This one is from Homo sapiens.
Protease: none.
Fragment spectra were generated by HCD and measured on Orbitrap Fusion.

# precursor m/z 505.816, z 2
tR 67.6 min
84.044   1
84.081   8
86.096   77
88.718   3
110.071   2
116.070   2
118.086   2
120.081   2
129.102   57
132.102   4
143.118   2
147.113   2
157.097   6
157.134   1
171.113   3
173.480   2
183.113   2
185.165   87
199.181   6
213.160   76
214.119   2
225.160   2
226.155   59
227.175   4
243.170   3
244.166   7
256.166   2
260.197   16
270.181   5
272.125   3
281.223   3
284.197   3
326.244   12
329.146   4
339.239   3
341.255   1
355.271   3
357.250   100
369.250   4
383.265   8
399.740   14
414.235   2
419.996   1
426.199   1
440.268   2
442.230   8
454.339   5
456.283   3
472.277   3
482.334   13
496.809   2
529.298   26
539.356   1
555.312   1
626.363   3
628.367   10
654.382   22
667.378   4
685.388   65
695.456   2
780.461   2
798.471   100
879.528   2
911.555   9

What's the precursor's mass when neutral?
Mass (neutral) 1009.617 Da, computed as (m/z − 1.00728) × 2.

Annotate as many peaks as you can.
{"84.081": "Imm-K-NH3", "86.096": "Imm-L/I", "129.102": "internal GV-CO", "132.102": "y(1)", "143.118": "internal LG-CO", "157.097": "internal GV", "171.113": "internal LG", "185.165": "a(2)", "199.181": "internal LL-CO", "213.160": "b(2)", "214.119": "internal GVG", "226.155": "internal PK", "227.175": "internal LL", "243.170": "y(2)-NH3", "260.197": "y(2)", "270.181": "internal LGV", "272.125": "internal VGD", "284.197": "internal LLG", "326.244": "b(3)", "329.146": "internal GVGD", "339.239": "y(3)-H2O", "355.271": "a(4)", "357.250": "y(3)", "383.265": "b(4)", "399.740": "y(8) 2+", "440.268": "b(9) 2+", "454.339": "a(5)", "456.283": "y(9) 2+", "472.277": "y(4)", "482.334": "b(5)", "496.809": "precursor-H2O 2+", "529.298": "y(5)", "539.356": "b(6)", "628.367": "y(6)", "654.382": "b(7)", "667.378": "y(7)-H2O", "685.388": "y(7)", "780.461": "y(8)-H2O", "798.471": "y(8)", "879.528": "b(9)", "911.555": "y(9)"}

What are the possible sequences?
VLLGVGDPKI
Estimated probability: 99%